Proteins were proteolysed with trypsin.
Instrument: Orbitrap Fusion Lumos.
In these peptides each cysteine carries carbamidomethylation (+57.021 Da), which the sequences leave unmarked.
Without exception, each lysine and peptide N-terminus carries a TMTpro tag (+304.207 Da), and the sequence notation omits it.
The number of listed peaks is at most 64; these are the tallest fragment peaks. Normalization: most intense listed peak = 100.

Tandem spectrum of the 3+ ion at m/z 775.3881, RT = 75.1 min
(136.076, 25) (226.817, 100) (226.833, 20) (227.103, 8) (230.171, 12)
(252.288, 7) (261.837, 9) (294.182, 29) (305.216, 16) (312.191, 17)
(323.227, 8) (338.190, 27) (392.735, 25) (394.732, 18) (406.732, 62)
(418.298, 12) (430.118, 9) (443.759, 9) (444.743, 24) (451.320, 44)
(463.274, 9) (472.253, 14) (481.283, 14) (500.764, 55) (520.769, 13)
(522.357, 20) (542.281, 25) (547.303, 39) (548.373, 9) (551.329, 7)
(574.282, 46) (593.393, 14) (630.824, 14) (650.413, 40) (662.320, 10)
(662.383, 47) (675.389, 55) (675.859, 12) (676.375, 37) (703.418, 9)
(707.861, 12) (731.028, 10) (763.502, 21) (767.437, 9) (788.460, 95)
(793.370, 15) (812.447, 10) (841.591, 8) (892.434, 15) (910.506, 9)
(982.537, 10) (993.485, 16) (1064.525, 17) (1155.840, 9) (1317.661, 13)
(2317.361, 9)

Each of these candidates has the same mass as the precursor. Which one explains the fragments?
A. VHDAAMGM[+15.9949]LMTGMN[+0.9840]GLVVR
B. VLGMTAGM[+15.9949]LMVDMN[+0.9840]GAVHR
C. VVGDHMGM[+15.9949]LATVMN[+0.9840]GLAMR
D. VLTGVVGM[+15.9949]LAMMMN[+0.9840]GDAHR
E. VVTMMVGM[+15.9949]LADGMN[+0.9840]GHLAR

Which one? C, VVGDHMGM[+15.9949]LATVMN[+0.9840]GLAMR. The b and y ion matches total 0 for A, 0 for B, 11 for C, 0 for D and 0 for E.

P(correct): 99%
Peak labels:
305.216 cleaved tag
406.732 b5(2+)
472.253 b6(2+)
500.764 b7(2+)
547.303 y5
574.282 b8(2+)
630.824 b9(2+)
662.320 y6
707.861 b11-H2O(2+)
793.370 y7
892.434 y8
993.485 y9
1064.525 y10
1317.661 y13-CH4SO